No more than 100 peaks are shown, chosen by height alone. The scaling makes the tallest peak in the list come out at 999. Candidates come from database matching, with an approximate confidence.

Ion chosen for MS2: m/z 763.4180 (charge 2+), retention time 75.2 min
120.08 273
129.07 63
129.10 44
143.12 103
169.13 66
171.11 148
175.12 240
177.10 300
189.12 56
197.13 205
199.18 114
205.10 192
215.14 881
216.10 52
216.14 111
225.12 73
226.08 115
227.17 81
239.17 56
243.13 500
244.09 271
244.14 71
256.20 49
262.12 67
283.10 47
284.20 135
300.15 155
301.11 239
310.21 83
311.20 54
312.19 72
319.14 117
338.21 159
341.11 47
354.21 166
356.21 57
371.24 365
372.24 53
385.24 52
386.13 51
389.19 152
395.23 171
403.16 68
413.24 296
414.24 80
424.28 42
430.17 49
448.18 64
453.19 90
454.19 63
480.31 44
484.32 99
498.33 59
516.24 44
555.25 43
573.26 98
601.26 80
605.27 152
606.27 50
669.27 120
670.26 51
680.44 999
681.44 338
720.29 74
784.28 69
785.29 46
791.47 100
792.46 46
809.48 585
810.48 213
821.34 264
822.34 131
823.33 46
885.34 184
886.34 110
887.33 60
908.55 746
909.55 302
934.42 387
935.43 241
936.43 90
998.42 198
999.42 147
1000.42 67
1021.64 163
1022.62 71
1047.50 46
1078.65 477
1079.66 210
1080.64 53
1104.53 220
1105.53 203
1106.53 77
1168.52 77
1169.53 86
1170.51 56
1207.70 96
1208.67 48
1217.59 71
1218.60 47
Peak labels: 175.12 = y1+ +R; 371.24 = y3+ +PV; 484.32 = y4+ +L; 680.44 = y6+ +PV; 809.48 = y7+ +E; 908.55 = y8+ +V; 1021.64 = y9+ +L; 1078.65 = y10+ +G; 1207.70 = y11+ +E; 205.10 = b2+ +GF; 319.14 = b3+ +N; 448.18 = b4+ +E; 354.21 = y3-NH3+; 791.47 = y7-H2O+; 792.46 = y7-NH3+; 430.17 = b4-H2O+; 601.26 = b6-NH3+; 177.10 = a2+; 283.10 = int(NEG-H2O); 300.15 = int(EGL); 301.11 = int(NEG); 310.21 = int(PVL); 120.08 = Imm-F; 372.24 = y3+ iso1; 681.44 = y6+ iso1; 810.48 = y7+ iso1; 909.55 = y8+ iso1; 1079.66 = y10+ iso1
Best candidate: GFNEGLVEPVLPVR
Conf.: firm, 99%
Mods: none | Monoisotopic mass: 1524.8300 Da | Bond coverage: 10 of 13 | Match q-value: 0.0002 | Protein's organism: Nitrospira moscoviensis | Neutral mass: 1524.821 Da | Stretches of unproven order: G1-F2, P9-V10, P12-V13
Probable second peptide in the scan: EIIGILTDTDM(ox)MR, charge 2, m/z 762.37; its peaks: 243.13 = b2+; 356.21 = b3+; 413.24 = b4+; 453.19 = y3+; 669.27 = y5+; 885.34 = y7+; 998.42 = y8+; 1168.52 = y10+

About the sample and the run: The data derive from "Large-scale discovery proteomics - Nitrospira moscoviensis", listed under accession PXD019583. The sample under study is from Nitrospira moscoviensis. Experimental condition: run type: fraction series; strain: M-1; genome: NZ_CP011801.1; material: cells; medium: NOB mineral salts medium with nitrite; setting: membrane bioreactor, steady state; extract: soluble protein fraction, high pH reversed-phase fractionated; fraction: high pH fraction 5. Protein cleavage by trypsin. MS used: Q Exactive.